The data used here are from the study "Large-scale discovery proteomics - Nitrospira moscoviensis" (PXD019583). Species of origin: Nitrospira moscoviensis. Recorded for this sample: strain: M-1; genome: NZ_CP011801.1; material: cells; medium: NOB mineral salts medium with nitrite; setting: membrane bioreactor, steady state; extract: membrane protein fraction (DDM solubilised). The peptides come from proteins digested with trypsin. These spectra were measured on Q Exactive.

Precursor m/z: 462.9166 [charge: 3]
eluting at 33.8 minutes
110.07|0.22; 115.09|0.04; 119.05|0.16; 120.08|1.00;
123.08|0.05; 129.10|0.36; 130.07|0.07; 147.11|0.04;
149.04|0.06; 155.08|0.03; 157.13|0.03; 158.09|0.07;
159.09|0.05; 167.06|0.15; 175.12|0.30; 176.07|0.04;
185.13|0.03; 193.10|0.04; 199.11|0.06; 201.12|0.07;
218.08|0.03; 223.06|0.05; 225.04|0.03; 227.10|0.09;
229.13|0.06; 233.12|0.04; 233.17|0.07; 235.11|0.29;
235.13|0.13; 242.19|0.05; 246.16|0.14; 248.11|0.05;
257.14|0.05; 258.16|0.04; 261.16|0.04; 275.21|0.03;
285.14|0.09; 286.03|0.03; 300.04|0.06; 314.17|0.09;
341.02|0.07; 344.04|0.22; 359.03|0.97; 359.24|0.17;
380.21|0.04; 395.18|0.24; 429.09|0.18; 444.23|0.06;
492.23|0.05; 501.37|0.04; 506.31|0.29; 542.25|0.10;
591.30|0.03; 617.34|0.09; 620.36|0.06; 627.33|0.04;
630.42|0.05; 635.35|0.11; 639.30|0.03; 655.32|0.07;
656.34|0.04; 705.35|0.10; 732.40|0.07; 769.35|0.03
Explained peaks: 175.12 (y1 +R), 246.16 (y2 +A), 359.24 (y3 +L), 506.31 (y4 +F), 635.35 (y5 +E), 732.40 (y6 +P), 395.18 (b3 +AWH), 542.25 (b4 +F), 158.09 (y1-NH3), 229.13 (y2-NH3), 617.34 (y5-H2O), 110.07 (imm(H)), 120.08 (imm(F)), 159.09 (imm(W))
Candidates, best first:
* AWHFLPEFLAR (0.99)
Modifications: none
Elemental formula: C69H95N17O14
Monoisotopic mass: 1385.7244 Da
Backbone bonds with an ion: 8 of 10
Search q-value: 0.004
Source protein: C-methyltransferase (NITMOv2_3502, A0A0K2GGB2)
Protein positions: 392-402
Species: Nitrospira moscoviensis
Measured neutral mass: 1385.728 Da
Residues whose order the peaks leave open: A1-H3